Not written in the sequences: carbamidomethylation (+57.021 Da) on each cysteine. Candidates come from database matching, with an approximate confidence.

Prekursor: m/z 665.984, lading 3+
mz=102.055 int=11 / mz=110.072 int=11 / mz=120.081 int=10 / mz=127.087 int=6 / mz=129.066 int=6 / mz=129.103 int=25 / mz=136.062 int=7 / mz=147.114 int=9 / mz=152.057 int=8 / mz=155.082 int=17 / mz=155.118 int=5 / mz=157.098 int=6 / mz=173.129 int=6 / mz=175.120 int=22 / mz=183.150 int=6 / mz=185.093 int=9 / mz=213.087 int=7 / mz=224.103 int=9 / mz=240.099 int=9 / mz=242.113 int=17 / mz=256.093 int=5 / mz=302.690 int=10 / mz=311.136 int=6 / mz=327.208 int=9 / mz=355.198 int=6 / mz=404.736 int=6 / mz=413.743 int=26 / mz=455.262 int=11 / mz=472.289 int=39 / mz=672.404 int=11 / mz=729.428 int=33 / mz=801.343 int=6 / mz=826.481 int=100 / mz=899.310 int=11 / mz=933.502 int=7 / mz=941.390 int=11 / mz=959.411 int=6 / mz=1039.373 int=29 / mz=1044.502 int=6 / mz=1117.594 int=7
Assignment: none found

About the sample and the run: Organism: Neurospora crassa. Experimental condition: strain: FGSC 2489; genotype: wild type; medium: Vogel's salts, pre-grown on 2% sucrose; treatment: D-xylose; dose: 2 mM; time: 2 minute; extract: IMAC phosphopeptide enrichment. Data were collected on Q Exactive.